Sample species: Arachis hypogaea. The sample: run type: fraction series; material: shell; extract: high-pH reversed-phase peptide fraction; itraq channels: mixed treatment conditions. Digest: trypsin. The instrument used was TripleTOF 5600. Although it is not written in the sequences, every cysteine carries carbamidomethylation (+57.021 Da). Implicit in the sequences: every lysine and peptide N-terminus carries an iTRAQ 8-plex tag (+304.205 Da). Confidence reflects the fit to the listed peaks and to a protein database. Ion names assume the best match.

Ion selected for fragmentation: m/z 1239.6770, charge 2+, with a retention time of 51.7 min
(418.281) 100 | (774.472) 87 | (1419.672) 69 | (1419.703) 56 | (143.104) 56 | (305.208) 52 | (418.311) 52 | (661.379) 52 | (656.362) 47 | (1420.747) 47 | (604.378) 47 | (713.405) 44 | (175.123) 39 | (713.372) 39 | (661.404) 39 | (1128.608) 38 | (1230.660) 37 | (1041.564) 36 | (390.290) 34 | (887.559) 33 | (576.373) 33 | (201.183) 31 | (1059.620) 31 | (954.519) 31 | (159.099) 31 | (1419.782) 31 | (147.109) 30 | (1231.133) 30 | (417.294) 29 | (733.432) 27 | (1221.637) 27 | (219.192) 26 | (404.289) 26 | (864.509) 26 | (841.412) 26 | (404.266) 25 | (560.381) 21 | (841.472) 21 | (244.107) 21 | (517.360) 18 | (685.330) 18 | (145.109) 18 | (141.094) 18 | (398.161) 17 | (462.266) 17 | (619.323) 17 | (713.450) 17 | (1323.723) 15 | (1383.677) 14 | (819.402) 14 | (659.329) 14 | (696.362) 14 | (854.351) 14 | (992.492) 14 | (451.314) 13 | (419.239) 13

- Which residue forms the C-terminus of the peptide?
  Arginine (R).

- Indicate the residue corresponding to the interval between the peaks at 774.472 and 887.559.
  The residue mass of leucine or isoleucine (L/I) is 113.084, which matches the gap of 113.087.

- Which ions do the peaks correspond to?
  462.27 = y4 | 576.37 = a2 | 604.38 = b2 | 656.36 = y6 | 661.40 = b3 | 696.36 = y7-NH3 | 713.41 = y7 | 774.47 = b4 | 887.56 = b5 | 954.52 = y9 | 1041.56 = y10 | 1059.62 = b7 | 1128.61 = y11 | 1230.66 = precursor-H2O²⁺ | 1231.13 = precursor-NH3²⁺ | 1419.70 = y13 | 1419.78 = b10-H2O | 1420.75 = b10-NH3

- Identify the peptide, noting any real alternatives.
  IWGILGDQYSSIQGPPSSIR
Probability: 99%